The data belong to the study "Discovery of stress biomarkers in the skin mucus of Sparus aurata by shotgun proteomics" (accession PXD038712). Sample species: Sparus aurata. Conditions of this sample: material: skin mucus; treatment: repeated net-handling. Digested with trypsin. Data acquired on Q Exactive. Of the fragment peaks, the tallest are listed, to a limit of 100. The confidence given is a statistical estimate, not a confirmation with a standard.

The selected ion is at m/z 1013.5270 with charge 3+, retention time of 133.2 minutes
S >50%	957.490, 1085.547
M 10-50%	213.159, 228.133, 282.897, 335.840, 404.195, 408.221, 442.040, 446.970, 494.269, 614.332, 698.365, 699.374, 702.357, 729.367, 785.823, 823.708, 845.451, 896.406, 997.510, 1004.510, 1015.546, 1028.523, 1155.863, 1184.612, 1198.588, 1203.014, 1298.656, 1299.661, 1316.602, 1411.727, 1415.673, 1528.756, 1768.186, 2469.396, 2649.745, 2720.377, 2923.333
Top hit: KPETELPTSNFNVAVLNVGAPAAGMNAAVR
How sure: 90%
Molecular formula: C132H216N38O42S
Monoisotopic mass: 3037.5655 Da
Precursor error: -2.1 ppm
From protein: ATP-dependent 6-phosphofructokinase (PFKP, A0A671Z0U7)
Measured neutral mass: 3037.559 Da
Stretches of unproven order: K1-L6, P7-V13, P21-R30
Peak annotations: 1085.547 -> y12, 957.490 -> y10, 1184.612 -> y13, 1299.661 -> y14 isotope, 1028.523 -> y11, 1298.656 -> y14, 698.365 -> b6, 1528.756 -> b14, 1411.727 -> y15, 228.133 -> int. VGA, 997.510 -> b19-NH3 2+, 729.367 -> b13 2+